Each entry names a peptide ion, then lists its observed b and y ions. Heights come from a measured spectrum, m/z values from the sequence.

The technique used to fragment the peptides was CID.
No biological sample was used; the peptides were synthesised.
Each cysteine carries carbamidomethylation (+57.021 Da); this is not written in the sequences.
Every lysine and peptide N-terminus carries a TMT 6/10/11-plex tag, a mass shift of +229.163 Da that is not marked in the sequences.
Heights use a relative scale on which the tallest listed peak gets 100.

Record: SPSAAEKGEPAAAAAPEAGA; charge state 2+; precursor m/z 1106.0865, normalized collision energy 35
444.209 9 <y5+> / 515.246 3 <y6+> / 572.324 1 <b4+> / 643.361 1 <b5+> / 706.893 1 <b10++> / 728.357 3 <y9+> / 742.411 9 <b11++> / 772.404 4 <b6+>
777.930 16 <b12++> / 799.394 2 <y10+> / 813.449 26 <b13++> / 848.967 55 <b14++> / 884.486 100 <b15++> / 896.447 6 <y11+> / 933.012 2 <b16++> / 947.989 4 <y19++>
997.533 23 <b17++> / 1033.052 22 <b18++> / 1061.563 12 <b19++> / 1129.662 3 <b7+> / 1186.683 1 <b8+> / 1315.726 17 <b9+> / 1439.769 2 <y14+> / 1483.816 2 <b11+>
1554.853 4 <b12+> / 1625.890 2 <b13+> / 1639.849 1 <y16+> / 1696.927 5 <b14+> / 1767.964 11 <b15+> / 1894.971 2 <y19+>

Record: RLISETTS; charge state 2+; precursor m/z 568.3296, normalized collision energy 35
207.098 5 <y2+> / 308.145 2 <y3+> / 350.239 7 <b4++> / 386.271 5 <b1+> / 414.761 56 <b5++> / 437.188 2 <y4+> / 465.285 29 <b6++> / 499.355 6 <b2+>
515.808 100 <b7++> / 524.220 11 <y5+> / 612.439 12 <b3+> / 699.471 2 <b4+> / 828.514 12 <b5+> / 929.562 11 <b6+> / 1030.609 2 <b7+>

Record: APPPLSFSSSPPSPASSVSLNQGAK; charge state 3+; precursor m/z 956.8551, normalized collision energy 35
301.207 2 <b1+> / 376.276 16 <y1+> / 447.313 2 <y2+> / 473.780 42 <y7++> / 504.334 7 <y3+> / 523.314 2 <y8++> / 566.830 1 <y9++> / 592.366 3 <b4+>
610.346 2 <y10++> / 632.393 5 <y4+> / 645.864 2 <y11++> / 694.391 6 <y12++> / 705.450 5 <b5+> / 737.907 2 <y13++> / 746.436 12 <y5+> / 786.433 3 <y14++>
792.482 12 <b6+> / 834.960 100 <y15++> / 859.520 6 <y6+> / 878.476 14 <y16++> / 921.992 8 <y17++> / 939.550 22 <b7+> / 946.552 8 <y7+> / 965.508 1 <y18++>
1026.582 6 <b8+> / 1039.042 2 <y19++> / 1045.620 3 <y8+> / 1082.558 2 <y20++> / 1113.614 7 <b9+> / 1132.652 4 <y9+> / 1200.646 46 <b10+> / 1219.684 3 <y10+>
1236.153 1 <y23++> / 1284.679 3 <y24++> / 1387.774 4 <y12+> / 1481.784 2 <b13+> / 1571.859 1 <y14+> / 1668.912 3 <y15+> / 1755.944 3 <y16+>

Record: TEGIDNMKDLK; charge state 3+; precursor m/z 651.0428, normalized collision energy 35
331.218 4 <b1+> / 376.276 7 <y1+> / 460.260 10 <b2+> / 481.326 5 <y4++> / 489.360 41 <y2+> / 517.282 4 <b3+> / 546.846 18 <y5++> / 604.387 100 <y3+>
630.366 11 <b4+> / 661.381 3 <y7++> / 674.371 8 <b8++> / 717.923 7 <y8++> / 731.884 67 <b9++> / 745.393 44 <b5+> / 746.434 34 <y9++> / 788.426 7 <b10++>
810.955 10 <y10++> / 859.436 3 <b6+> / 961.645 2 <y4+> / 990.476 1 <b7+>

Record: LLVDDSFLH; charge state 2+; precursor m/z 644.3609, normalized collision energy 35
343.254 68 <b1+> / 456.338 100 <b2+> / 670.434 1 <b4+> / 785.461 1 <b5+> / 1019.561 1 <b7+> / 1132.645 3 <b8+>